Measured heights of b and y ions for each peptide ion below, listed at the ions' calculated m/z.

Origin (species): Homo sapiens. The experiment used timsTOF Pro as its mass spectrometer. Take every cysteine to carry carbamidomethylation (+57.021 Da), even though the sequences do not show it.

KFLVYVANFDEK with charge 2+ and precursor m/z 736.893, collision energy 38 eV
1. (389.255, 681) <b3+>
2. (488.323, 645) <b4+>
3. (651.386, 539) <b5+>
4. (652.294, 822) <y5+>
5. (723.331, 999) <y6+>
6. (821.492, 495) <b7+>
7. (822.399, 486) <y7+>
8. (985.463, 389) <y8+>
9. (1084.531, 318) <y9+>
10. (1197.615, 672) <y10+>
11. (1344.683, 654) <y11+>

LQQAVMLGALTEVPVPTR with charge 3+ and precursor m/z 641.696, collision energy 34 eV
1. (242.150, 277) <b2+>
2. (370.208, 267) <b3+>
3. (373.219, 317) <y3+>
4. (441.246, 368) <b4+>
5. (540.314, 291) <b5+>
6. (569.341, 999) <y5+>
7. (570.325, 117) <y11++>
8. (668.409, 317) <y6+>
9. (671.354, 284) <b6+>
10. (797.452, 448) <y7+>
11. (841.460, 237) <b8+>
12. (841.469, 194) <y16++>
13. (898.499, 551) <y8+>
14. (912.497, 210) <b9+>
15. (1025.581, 194) <b10+>

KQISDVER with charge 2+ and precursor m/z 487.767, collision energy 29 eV
1. (257.161, 350) <b2+>
2. (403.230, 656) <y3+>
3. (518.257, 820) <y4+>
4. (572.304, 477) <b5+>
5. (605.289, 425) <y5+>
6. (671.372, 418) <b6+>
7. (718.373, 634) <y6+>
8. (846.432, 999) <y7+>

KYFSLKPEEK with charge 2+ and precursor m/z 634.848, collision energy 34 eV
1. (276.155, 589) <y2+>
2. (292.166, 698) <b2+>
3. (405.198, 423) <y3+>
4. (439.234, 794) <b3+>
5. (502.251, 743) <y4+>
6. (630.346, 640) <y5+>
7. (639.350, 999) <b5+>
8. (767.445, 416) <b6+>
9. (830.462, 852) <y7+>
10. (977.530, 487) <y8+>
11. (993.540, 269) <b8+>
12. (1122.583, 532) <b9+>
13. (1140.594, 333) <y9+>

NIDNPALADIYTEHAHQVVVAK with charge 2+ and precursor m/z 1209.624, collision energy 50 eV
1. (343.161, 278) <b3+>
2. (416.287, 930) <y4+>
3. (457.204, 999) <b4+>
4. (515.355, 625) <y5+>
5. (554.257, 599) <b5+>
6. (625.294, 903) <b6+>
7. (643.414, 434) <y6+>
8. (738.378, 825) <b7+>
9. (780.473, 981) <y7+>
10. (809.415, 730) <b8+>
11. (851.510, 634) <y8+>
12. (924.442, 625) <b9+>
13. (988.569, 773) <y9+>
14. (1037.526, 452) <b10+>
15. (1117.611, 443) <y10+>
16. (1301.637, 817) <b12+>
17. (1381.722, 365) <y12+>

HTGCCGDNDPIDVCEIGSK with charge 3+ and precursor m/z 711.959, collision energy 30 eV
1. (239.114, 457) <b2+>
2. (308.602, 605) <b5++>
3. (394.626, 742) <b7++>
4. (404.250, 674) <y4+>
5. (456.166, 451) <b4+>
6. (509.161, 685) <b9++>
7. (533.293, 502) <y5+>
8. (557.688, 811) <b10++>
9. (559.282, 594) <y10++>
10. (616.197, 428) <b5+>
11. (616.795, 582) <y11++>
12. (673.218, 588) <b6+>
13. (693.324, 280) <y6+>
14. (788.245, 417) <b7+>
15. (792.392, 371) <y7+>
16. (902.288, 388) <b8+>
17. (907.419, 794) <y8+>
18. (1017.315, 999) <b9+>
19. (1020.503, 108) <y9+>
20. (1117.556, 411) <y10+>
21. (1232.583, 114) <y11+>

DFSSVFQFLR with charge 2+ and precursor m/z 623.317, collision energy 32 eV
1. (263.103, 356) <b2+>
2. (288.203, 521) <y2+>
3. (350.135, 356) <b3+>
4. (435.271, 414) <y3+>
5. (563.330, 845) <y4+>
6. (710.398, 744) <y5+>
7. (809.467, 430) <y6+>
8. (896.499, 340) <y7+>
9. (983.531, 999) <y8+>

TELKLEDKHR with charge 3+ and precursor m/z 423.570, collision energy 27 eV
1. (312.178, 981) <y2+>
2. (399.217, 999) <y6++>
3. (440.273, 815) <y3+>
4. (463.264, 605) <y7++>
5. (479.266, 622) <b8++>
6. (555.300, 298) <y4+>
7. (684.342, 639) <y5+>
8. (797.426, 464) <y6+>
9. (829.430, 412) <b7+>
10. (925.521, 648) <y7+>

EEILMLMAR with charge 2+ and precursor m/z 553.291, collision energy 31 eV
1. (372.177, 602) <b3+>
2. (377.197, 438) <y3+>
3. (490.281, 800) <y4+>
4. (621.321, 999) <y5+>
5. (734.405, 944) <y6+>
6. (847.489, 438) <y7+>
7. (976.532, 390) <y8+>

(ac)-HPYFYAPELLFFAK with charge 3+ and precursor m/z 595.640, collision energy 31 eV
1. (440.193, 654) <b3+>
2. (482.779, 93) <y8++>
3. (512.287, 999) <y4+>
4. (587.261, 719) <b4+>
5. (625.371, 654) <y5+>
6. (738.455, 243) <y6+>
7. (750.325, 448) <b5+>
8. (821.362, 691) <b6+>
9. (867.497, 924) <y7+>
10. (964.550, 775) <y8+>

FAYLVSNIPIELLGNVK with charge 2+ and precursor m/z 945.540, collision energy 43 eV
1. (246.181, 766) <y2+>
2. (382.176, 786) <b3+>
3. (594.329, 737) <b5+>
4. (772.456, 727) <y7+>
5. (908.488, 514) <b8+>
6. (982.593, 737) <y9+>
7. (1095.677, 815) <y10+>
8. (1296.752, 999) <y12+>

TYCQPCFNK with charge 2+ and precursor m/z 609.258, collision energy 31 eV
1. (425.149, 999) <b3+>
2. (568.255, 626) <y4+>
3. (665.308, 856) <y5+>
4. (793.366, 801) <y6+>
5. (953.397, 801) <y7+>
6. (1116.460, 670) <y8+>

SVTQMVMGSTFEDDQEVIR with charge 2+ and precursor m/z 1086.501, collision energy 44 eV
1. (288.203, 704) <y2+>
2. (387.271, 999) <y3+>
3. (416.214, 878) <b4+>
4. (547.254, 825) <b5+>
5. (644.373, 947) <y5+>
6. (646.323, 469) <b6+>
7. (777.363, 730) <b7+>
8. (834.385, 226) <b8+>
9. (921.417, 669) <b9+>
10. (1003.469, 764) <y8+>
11. (1150.537, 643) <y9+>
12. (1251.585, 573) <y10+>
13. (1338.617, 539) <y11+>
14. (1395.639, 695) <y12+>
15. (1526.679, 209) <y13+>